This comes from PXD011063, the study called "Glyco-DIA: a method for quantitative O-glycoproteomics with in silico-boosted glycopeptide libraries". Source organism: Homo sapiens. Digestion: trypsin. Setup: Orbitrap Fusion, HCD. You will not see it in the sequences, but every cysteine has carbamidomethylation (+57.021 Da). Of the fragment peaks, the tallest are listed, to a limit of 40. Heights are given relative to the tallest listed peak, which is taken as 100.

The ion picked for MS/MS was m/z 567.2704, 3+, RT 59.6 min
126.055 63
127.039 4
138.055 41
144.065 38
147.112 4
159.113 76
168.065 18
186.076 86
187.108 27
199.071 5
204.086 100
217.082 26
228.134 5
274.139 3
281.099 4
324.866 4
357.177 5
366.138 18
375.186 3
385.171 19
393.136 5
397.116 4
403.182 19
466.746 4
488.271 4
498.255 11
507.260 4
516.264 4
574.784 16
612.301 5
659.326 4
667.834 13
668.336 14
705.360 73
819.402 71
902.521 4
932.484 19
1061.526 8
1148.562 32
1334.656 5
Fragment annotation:
- 147.112: y1
- 507.260: y4
- 705.360: y6
- 819.402: y7
- 932.484: y8
- 466.746: y8²⁺
- 1061.526: y9
- 1148.562: y10
- 574.784: y10²⁺
- 187.108: b2
- 274.139: b3
- 403.182: b4
- 516.264: b5
- 385.171: b4-H2O
- 498.255: b5-H2O
- 612.301: b6-H2O
- 159.113: a2
- 375.186: a4
- 488.271: a5
- 138.055: ox HexNAc fragment
- 144.065: ox HexNAc fragment
- 168.065: ox HexNAc-2H2O
- 186.076: ox HexNAc-H2O
- 204.086: ox HexNAc
- 366.138: ox HexHexNAc
- 667.834: Y0²⁺
- 1334.656: Y0
- 199.071: internal SE-H2O
- 217.082: internal SE
- 228.134: internal IN
- 357.177: internal EIN
- 668.336: Y0²⁺ iso1
Suggested sequence: SVSEINPTTQMK with O-linked sugar of composition HexNAc1Hex1 (+365.132 Da) (unlocalised) (90%)
Measured neutral mass: 1698.789 Da